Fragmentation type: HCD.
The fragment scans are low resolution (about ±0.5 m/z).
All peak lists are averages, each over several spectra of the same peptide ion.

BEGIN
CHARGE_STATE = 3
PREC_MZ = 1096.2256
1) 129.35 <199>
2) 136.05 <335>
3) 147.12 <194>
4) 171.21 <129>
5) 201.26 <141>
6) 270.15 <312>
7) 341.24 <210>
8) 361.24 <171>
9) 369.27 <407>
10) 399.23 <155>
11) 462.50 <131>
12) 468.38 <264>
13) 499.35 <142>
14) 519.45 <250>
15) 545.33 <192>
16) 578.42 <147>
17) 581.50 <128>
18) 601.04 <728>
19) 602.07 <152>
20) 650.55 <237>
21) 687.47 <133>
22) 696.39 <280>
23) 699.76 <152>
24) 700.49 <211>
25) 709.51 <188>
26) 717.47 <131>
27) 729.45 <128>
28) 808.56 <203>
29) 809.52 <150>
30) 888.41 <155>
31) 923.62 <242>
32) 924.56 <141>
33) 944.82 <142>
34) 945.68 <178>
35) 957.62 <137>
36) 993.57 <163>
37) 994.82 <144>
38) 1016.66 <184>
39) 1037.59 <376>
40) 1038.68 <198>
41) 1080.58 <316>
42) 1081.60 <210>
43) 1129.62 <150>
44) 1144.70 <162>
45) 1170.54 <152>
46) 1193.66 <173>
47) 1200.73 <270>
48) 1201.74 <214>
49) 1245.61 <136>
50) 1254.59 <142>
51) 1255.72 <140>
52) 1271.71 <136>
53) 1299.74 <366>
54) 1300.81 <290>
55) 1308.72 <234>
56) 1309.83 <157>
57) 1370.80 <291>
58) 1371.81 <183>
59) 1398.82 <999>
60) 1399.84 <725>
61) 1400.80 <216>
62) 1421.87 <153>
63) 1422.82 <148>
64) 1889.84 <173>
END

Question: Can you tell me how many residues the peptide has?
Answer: Residue count: 30.

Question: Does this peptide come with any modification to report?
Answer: Yes, report oxidation on M24.

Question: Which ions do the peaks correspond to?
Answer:
147.12	y1 +K
361.24	y3 +TI
717.47	y6 +NNQ
993.57	y8 +EM(ox)
1080.58	y9 +S
1193.66	y10 +L
1308.72	y11 +D
1421.87	y12 +L
994.82	y18(2+)
499.35	b5
709.51	b7 +PL
808.56	b8 +V
923.62	b9 +D
462.50	b9(2+)
1037.59	b10 +N
519.45	b10(2+)
1200.73	b11 +Y
601.04	b11(2+)
1299.74	b12 +V
650.55	b12(2+)
1398.82	b13 +V
578.42	b6-H2O
1271.71	a12
1370.80	a13
136.05	immonium Y
924.56	b9 13C
1038.68	b10 13C
1081.60	y9 13C
1201.74	b11 13C
1300.81	b12 13C
1309.83	y11 13C
1422.82	y12 13C

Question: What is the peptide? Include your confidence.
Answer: RPASSPLVDNYVVPGDVVLDLSEM(ox)NNQTIK (prob. 99%)